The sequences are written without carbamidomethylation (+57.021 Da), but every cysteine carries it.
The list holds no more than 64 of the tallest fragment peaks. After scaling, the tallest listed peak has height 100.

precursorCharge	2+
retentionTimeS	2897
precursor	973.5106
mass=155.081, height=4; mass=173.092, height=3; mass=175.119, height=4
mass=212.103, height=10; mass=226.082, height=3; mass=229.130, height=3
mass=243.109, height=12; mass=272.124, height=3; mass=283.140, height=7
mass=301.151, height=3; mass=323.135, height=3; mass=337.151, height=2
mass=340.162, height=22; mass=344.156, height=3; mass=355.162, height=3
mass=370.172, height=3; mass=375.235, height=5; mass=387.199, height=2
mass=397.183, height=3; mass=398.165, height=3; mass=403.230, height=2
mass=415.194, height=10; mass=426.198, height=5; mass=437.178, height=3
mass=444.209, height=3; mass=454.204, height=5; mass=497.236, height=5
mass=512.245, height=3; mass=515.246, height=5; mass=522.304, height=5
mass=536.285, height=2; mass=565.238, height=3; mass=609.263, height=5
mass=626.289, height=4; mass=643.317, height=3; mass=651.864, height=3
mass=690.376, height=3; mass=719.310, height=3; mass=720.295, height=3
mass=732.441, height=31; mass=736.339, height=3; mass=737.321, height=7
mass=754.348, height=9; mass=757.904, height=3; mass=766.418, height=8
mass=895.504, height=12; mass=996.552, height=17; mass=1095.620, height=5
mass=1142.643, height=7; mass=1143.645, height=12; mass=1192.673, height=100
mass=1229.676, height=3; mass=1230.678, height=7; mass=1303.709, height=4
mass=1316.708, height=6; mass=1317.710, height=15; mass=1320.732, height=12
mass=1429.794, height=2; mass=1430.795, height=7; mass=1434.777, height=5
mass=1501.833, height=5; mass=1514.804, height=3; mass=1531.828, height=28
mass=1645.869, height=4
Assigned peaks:
| m/z | ion |
|---|---|
| 155.08 | b2-H2O |
| 173.09 | b2 |
| 175.12 | y1 |
| 212.10 | int NP |
| 243.11 | int QN |
| 283.14 | b3-H2O |
| 301.15 | b3 |
| 340.16 | int QNP |
| 344.16 | int TQN |
| 375.24 | y3 |
| 387.20 | a4 |
| 397.18 | b4-H2O |
| 398.17 | b4-NH3 |
| 415.19 | b4 |
| 454.20 | int QNPN |
| 512.25 | b5 |
| 522.30 | y4 |
| 536.29 | int PNQPV |
| 609.26 | b6-NH3 |
| 626.29 | b6 |
| 651.86 | y11-H2O++ |
| 732.44 | y6 |
| 736.34 | b7-H2O |
| 737.32 | b7-NH3 |
| 754.35 | b7 |
| 757.90 | y13-NH3++ |
| 766.42 | y13++ |
| 895.50 | y7 |
| 996.55 | y8 |
| 1095.62 | y9 |
| 1192.67 | y10 |
| 1303.71 | y11-NH3 |
| 1320.73 | y11 |
| 1434.78 | y12 |
| 1514.80 | y13-NH3 |
| 1531.83 | y13 |
| 1645.87 | y14 |
Putative peptide: ATQNPNQPVTYPIFTVR
How sure: confident, 99%
Modifications: none
Elemental formula: C88H136N24O26
Source protein: Cytochrome b559 subunit beta (psbF, P09191)
Residues: 2-18
Species: Synechocystis sp.
Neutral mass: 1945.007 Da
Residues whose order the peaks leave open: A1-T2, P12-I13, T15-V16

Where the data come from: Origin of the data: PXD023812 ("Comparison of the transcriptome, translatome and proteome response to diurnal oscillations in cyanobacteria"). This sample is of Synechocystis sp. PCC 6803 substr. GT-I origin. Conditions of this sample: strain: PCC 6803 substrain GT-I; material: cells; medium: BG-11; setting: turbidostat photobioreactor, artificial day-night light regime, 7% CO2. The protease used was trypsin. Mass spectrometer: Q Exactive HF. Fragmentation method: HCD.